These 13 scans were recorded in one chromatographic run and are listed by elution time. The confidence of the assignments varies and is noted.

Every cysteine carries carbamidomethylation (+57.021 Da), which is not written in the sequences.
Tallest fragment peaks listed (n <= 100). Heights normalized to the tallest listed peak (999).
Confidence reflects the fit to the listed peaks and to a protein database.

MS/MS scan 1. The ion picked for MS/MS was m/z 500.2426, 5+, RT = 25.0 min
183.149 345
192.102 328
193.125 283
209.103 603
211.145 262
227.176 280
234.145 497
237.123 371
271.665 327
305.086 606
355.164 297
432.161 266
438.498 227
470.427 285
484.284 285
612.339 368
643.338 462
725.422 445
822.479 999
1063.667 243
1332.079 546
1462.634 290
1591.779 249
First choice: HAVFHDQETEDTYTPLQHISK via the M+1 peak
Confidence in the match: 0.85
Backbone bonds with an ion: 6 of 20; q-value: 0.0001; Observed mass: 2496.177 Da (M+1 peak); Order not shown by the fragments: H1-A2, V3-T14, H18-I19, S20-K21
Annotation:
822.479 y7
209.103 b2
234.145 y2
725.422 y6
612.339 y5
484.284 y4

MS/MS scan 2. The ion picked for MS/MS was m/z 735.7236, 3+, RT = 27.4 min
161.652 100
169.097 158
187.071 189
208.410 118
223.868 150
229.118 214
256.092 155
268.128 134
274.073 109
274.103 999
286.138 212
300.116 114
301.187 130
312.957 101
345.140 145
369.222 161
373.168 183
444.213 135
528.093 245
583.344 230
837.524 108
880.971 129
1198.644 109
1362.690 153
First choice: SGEVAPTSINPAATSTPPRPPR via the M+2 peak
Confidence in the match: 0.30
Next best: SGEVAPTSIN[Deamidated]PAATSTPPRPPR via the M+1 peak 0.30
Observed mass: 2204.149 Da (M+2 peak)
Annotation under the best match:
274.103 b3
286.138 internal GEV
373.168 b4
369.222 y3
256.092 b3-H2O
444.213 b5
268.128 internal GEV-H2O

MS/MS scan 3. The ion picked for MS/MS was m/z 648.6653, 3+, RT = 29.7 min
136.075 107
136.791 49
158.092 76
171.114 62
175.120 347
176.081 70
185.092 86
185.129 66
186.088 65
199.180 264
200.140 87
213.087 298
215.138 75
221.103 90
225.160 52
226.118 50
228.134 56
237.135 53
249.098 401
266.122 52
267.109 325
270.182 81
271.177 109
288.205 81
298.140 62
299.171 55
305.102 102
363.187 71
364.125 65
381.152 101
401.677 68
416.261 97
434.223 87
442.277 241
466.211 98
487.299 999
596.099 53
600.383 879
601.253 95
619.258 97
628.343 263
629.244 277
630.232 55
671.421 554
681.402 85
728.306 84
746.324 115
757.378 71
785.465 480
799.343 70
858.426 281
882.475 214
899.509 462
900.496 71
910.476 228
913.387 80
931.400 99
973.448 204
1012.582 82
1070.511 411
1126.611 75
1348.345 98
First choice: EHDQHVANLNNAIAQLR via the M+1 peak
Confidence in the match: 0.95
Backbone bonds with an ion: 11 of 16; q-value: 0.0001; Observed mass: 1942.974 Da (M+1 peak); Order not shown by the fragments: E1-H2, D3-V6, A7-N8
Annotation:
487.299 y4
600.383 y5
671.421 y6
785.465 y7
899.509 y8
249.098 b2-H2O
175.120 y1
267.109 b2
629.244 b5-H2O
882.475 y8-NH3
746.324 b6
271.177 y2-NH3
381.152 internal HDQ
931.400 b8
466.211 b8++
416.261 y3
200.140 internal NL-CO
728.306 b6-H2O
1012.582 y9
288.205 y2
913.387 b8-H2O
158.092 y1-NH3
799.343 b7-H2O
185.129 internal AI
186.088 internal AN
364.125 b3-H2O
171.114 internal VA
228.134 internal NL
299.171 internal ANL
630.232 b5-NH3
237.135 internal HV

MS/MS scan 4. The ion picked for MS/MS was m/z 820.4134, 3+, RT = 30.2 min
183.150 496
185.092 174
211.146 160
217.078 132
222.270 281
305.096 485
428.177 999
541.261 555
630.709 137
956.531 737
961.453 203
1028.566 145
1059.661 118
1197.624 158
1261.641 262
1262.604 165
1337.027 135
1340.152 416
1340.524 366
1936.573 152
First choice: LPSQDPPPEHVSM[Oxidation]APSFHTVLR via the M+1 peak
Confidence in the match: 0.60
Observed mass: 2458.218 Da (M+1 peak)
Annotation:
428.177 internal PSQD
956.531 y8
541.261 b5
183.150 a2
1261.641 y11
961.453 b9
211.146 b2

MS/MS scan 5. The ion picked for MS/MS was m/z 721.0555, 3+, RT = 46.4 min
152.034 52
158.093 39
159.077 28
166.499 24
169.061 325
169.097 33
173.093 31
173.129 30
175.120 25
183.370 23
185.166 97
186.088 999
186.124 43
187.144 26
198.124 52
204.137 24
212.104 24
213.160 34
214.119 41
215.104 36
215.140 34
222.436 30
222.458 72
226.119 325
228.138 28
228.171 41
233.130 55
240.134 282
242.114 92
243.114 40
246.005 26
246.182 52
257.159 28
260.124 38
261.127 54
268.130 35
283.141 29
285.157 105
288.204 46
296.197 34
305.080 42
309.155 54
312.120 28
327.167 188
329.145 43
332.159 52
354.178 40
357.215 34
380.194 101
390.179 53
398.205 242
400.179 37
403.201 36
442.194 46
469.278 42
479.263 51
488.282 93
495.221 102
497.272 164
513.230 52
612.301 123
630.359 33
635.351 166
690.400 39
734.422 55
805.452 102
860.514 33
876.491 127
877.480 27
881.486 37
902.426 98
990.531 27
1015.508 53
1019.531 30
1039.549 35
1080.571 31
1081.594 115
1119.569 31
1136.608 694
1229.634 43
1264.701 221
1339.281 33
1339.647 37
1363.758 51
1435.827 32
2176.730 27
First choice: ANVDPQTAVKPYAAVFNQVK via the M+1 peak
Confidence in the match: 0.90
Next best: ANVDPQ[Deamidated]TAVKPYAAVFNQVK 0.10
Backbone bonds with an ion: 13 of 19; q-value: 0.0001; Observed mass: 2160.145 Da (M+1 peak); Order not shown by the fragments: A1-N2, P5-A8, N17-Q18, V19-K20
Annotation under the best match:
186.088 b2
1136.608 y10
169.061 b2-NH3
226.119 internal PQ
398.205 internal PQTA
1264.701 y11
327.167 internal PQT
635.351 y5
497.272 internal PQTAV
876.491 y8
285.157 b3
805.452 y7
488.282 y4
734.422 y6
309.155 internal PQT-H2O
390.179 internal FNQ
246.182 y2
332.159 internal PYA
198.124 internal PQ-CO
1363.758 y12
442.194 internal DPQT
186.124 internal NV-CO
329.145 internal NVD
214.119 internal NV
228.171 y2-H2O
158.093 a2
400.179 b4
215.104 internal VD
268.130 b3-NH3
1039.549 y9
357.215 y3-NH3
173.093 internal TA
1080.571 parent++
1119.569 y10-NH3
257.159 a3

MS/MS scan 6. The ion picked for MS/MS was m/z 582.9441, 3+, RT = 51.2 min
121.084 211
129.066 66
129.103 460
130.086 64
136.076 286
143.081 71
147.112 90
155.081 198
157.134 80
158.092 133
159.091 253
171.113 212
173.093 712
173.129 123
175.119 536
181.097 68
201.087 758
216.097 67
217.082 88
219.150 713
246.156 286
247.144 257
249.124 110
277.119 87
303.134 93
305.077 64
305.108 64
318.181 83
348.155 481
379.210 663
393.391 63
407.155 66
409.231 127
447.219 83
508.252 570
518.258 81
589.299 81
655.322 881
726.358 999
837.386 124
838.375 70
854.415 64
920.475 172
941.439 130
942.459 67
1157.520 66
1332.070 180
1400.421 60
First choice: AEFVAATDSQAFEGFR via the M+1 peak
Confidence in the match: 0.99
Backbone bonds with an ion: 12 of 15; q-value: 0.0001; Observed mass: 1745.810 Da (M+1 peak); Order not shown by the fragments: A1-E2, T7-D8, G14-F15
Annotation:
726.358 y6
655.322 y5
201.087 b2
219.150 internal FV-CO
173.093 a2
379.210 y3
508.252 y4
175.119 y1
348.155 b3
247.144 internal FV
171.113 internal VA
158.092 y1-NH3
941.439 y8
837.386 y7-NH3
249.124 internal EF-CO
217.082 internal TD
277.119 internal EF
447.219 b4
318.181 internal FVA
589.299 b6
518.258 b5
143.081 internal AA
216.097 internal SQ
1157.520 y10
854.415 y7

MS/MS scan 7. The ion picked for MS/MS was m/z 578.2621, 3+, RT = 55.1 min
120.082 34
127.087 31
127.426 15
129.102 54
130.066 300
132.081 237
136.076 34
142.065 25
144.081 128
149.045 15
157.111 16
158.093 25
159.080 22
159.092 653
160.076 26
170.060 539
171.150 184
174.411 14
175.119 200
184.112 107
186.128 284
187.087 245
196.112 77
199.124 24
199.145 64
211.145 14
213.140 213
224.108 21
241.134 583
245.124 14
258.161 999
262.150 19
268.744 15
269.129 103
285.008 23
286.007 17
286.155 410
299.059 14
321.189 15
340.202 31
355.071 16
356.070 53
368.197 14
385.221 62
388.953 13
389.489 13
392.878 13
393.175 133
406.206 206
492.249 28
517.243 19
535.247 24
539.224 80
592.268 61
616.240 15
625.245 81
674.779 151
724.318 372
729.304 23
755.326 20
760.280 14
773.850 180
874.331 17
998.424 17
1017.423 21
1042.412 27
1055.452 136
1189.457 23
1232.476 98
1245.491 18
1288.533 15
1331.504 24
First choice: WVVVGDWNYGEGSSR with a sodium ion in place of a proton (+21.982 Da); the site is not settled
Confidence in the match: 0.90
Observed mass: 1731.764 Da
Annotation:
258.161 a2
159.092 imm W
286.155 b2
724.318 y13++
406.206 y4
175.119 y1
171.150 internal VV-CO
773.850 y14++
674.779 y12++
1055.452 y9
393.175 internal VVGD[Cation:Na]
625.245 y11++
199.145 internal VV
385.221 b3
592.268 y6
136.076 imm Y
158.093 y1-NH3
535.247 y5
755.326 y7
517.243 y5-H2O
262.150 y2
616.240 y11-H2O++
245.124 y2-NH3

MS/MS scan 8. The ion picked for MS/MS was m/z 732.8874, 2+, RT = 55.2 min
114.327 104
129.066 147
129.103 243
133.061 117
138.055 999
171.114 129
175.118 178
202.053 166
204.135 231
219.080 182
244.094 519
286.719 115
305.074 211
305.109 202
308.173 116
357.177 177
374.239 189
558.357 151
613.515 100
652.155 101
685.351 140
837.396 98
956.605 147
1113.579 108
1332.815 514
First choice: AM[Oxidation]ECATLIALAVGK via the M+1 peak
Confidence in the match: 0.90
Backbone bonds with an ion: 5 of 13; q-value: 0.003; Observed mass: 1463.760 Da (M+1 peak); Order not shown by the fragments: A1-M2, E3-C4, A5-I8, A9-L10, A11-V12, G13-K14
Annotation:
129.103 y1-H2O
204.135 y2
374.239 y4
219.080 b2
558.357 y6
956.605 y10

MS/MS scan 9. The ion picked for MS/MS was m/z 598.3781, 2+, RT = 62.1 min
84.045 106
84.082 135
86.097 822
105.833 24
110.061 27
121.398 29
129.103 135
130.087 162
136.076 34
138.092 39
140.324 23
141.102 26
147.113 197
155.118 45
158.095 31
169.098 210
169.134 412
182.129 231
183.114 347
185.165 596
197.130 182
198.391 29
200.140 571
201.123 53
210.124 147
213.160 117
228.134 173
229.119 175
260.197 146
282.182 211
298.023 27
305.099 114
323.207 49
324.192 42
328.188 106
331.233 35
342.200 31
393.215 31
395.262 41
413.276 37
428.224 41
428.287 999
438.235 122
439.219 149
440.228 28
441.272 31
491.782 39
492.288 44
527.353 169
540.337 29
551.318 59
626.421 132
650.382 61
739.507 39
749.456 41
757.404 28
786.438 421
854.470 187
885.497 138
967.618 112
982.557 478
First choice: QVLDLVVPALK via the M+1 peak
Confidence in the match: 0.99
Backbone bonds with an ion: 8 of 10; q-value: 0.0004; Observed mass: 1194.742 Da (M+1 peak); Order not shown by the fragments: Q1-V2, L3-D4
Annotation:
428.287 y4
86.097 imm L/I
185.165 internal VL-CO
200.140 a2
169.134 internal VP-CO
282.182 internal PAL
169.098 internal PA
147.113 y1
197.130 internal VP
229.119 internal LD
228.134 b2
527.353 y5
130.087 y1-NH3
439.219 b4-NH3
210.124 b2-H2O
260.197 y2
84.082 imm K-NH3
129.103 y1-H2O
626.421 y6
438.235 b4-H2O
213.160 internal VL
967.618 y9
84.045 imm Q-NH3
328.188 internal VLD
650.382 b6-H2O
551.318 b5-H2O
201.123 internal LD-CO
323.207 b3-H2O
324.192 b3-NH3
749.456 b7-H2O
739.507 y7
331.233 y3
342.200 internal LDL
441.272 internal VLDL
141.102 internal PA-CO

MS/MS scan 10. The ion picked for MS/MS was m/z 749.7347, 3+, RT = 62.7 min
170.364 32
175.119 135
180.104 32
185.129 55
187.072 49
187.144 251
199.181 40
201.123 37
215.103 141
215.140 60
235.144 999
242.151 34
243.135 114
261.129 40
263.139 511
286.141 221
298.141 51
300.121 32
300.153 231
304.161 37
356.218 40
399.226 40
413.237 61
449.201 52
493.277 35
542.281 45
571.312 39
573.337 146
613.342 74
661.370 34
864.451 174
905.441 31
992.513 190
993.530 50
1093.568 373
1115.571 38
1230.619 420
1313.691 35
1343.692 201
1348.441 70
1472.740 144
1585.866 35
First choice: VYVDALLEIHTQYQGLVER via the M+1 peak
Confidence in the match: 0.99
Backbone bonds with an ion: 10 of 18; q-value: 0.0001; Observed mass: 2246.182 Da (M+1 peak); Order not shown by the fragments: V1-Y2, V3-L7, Y13-Q14, G15-V17
Annotation:
235.144 a2
263.139 b2
1230.619 y10
1093.568 y9
300.153 internal DAL
286.141 internal VDA
1343.692 y11
992.513 y8
864.451 y7
573.337 y5
1472.740 y12
215.103 internal VD
175.119 y1
243.135 internal LE
413.237 internal DALL
215.140 internal LE-CO
185.129 internal AL
449.201 internal YVDA
187.072 internal DA
356.218 internal LLE
304.161 y2
493.277 internal LEIH

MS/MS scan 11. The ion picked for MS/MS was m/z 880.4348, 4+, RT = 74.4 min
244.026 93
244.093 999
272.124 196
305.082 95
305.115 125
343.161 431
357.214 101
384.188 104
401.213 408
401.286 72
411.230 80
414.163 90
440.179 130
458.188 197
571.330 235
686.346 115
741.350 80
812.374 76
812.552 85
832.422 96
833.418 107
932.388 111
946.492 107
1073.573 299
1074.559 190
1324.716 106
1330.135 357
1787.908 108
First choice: DAGVDIIPSNDFAHYDHVLDHIQLFN[Deamidated]AVPER
Confidence in the match: 0.90
Backbone bonds with an ion: 9 of 30; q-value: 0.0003; Observed mass: 3517.710 Da; Order not shown by the fragments: D1-G3, I6-D20, H21-I22, N26-V28, P29-R31
Annotation:
244.093 b3
343.161 b4
401.213 y3
458.188 b5
272.124 internal GVD
1074.559 y9
440.179 b5-H2O
686.346 y6
833.418 y7
946.492 y8
1324.716 y11
384.188 y3-NH3
414.163 internal PSND

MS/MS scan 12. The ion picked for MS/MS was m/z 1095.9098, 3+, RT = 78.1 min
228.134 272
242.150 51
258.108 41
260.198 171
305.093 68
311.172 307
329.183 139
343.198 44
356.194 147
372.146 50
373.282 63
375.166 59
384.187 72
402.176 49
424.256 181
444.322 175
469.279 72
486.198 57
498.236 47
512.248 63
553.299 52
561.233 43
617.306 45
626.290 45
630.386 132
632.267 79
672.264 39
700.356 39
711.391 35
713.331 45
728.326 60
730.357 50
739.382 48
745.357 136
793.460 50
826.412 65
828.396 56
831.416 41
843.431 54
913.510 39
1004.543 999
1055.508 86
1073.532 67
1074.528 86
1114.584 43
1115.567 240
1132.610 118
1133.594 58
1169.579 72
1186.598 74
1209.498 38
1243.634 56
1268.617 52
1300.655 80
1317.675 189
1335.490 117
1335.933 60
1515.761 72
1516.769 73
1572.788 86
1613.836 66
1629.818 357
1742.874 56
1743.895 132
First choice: NITLQCLTEIGGLQIGGPTGQQPNYGEALIK via the M+2 peak
Confidence in the match: 0.98
Backbone bonds with an ion: 20 of 30; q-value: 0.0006; Observed mass: 3284.708 Da (M+2 peak); Order not shown by the fragments: N1-I2, L4-C6, T8-E9, L13-Q14, P18-T19, G20-Q21, P23-N24, G26-E27, I30-K31
Annotation:
1004.543 y9
1629.818 y16
311.172 b3-H2O
228.134 b2
1115.567 y10-NH3
1317.675 y12
424.256 b4-H2O
444.322 y4
260.198 y2
356.194 internal GGLQ
329.183 b3
630.386 y6
1132.610 y10
1055.508 b9-H2O
1074.528 b9 iso1
1572.788 y15
1300.655 b12
632.267 internal PNYGEA
1186.598 b10
1516.769 y14 iso1
384.187 internal PTGQ
1515.761 y14
1169.579 b10-NH3
1073.532 b9
826.412 b7-NH3
373.282 y3
512.248 internal PTGQQ
375.166 internal PNY
1742.874 y17
1243.634 b11
843.431 b7
553.299 b5-NH3
242.150 internal LQ
730.357 b6
793.460 y7
713.331 b6-NH3
343.198 internal TLQ
561.233 internal PNYGE
1114.584 y10-H2O
258.108 internal GEA

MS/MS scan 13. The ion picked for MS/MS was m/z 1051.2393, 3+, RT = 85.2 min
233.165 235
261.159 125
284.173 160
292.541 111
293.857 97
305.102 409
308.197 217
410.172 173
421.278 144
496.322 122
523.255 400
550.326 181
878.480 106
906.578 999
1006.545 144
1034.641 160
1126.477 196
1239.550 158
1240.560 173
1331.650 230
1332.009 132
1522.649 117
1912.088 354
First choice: IFFDLSCQDLPPIIETNLQPITVVLHK via the M+1 peak
Confidence in the match: 0.85
Backbone bonds with an ion: 8 of 26; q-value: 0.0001; Observed mass: 3150.696 Da (M+1 peak); Order not shown by the fragments: I1-F2, F3-D4, L5-D9, P11-L18, P20-V23, V24-L25, H26-K27
Annotation:
906.578 y8
523.255 b4
233.165 a2
308.197 internal LPP
1126.477 b9
550.326 internal PPIIE
1240.560 b10 iso1
410.172 internal FFD
284.173 y2
1034.641 y9
1239.550 b10
421.278 internal LPPI
261.159 b2
496.322 y4

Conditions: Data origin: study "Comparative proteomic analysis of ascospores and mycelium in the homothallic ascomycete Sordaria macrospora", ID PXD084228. organism=Sordaria macrospora. Conditions of this sample: genotype: wild type; medium: SWG medium. Digested with trypsin. Instrument: Q Exactive HF, HCD.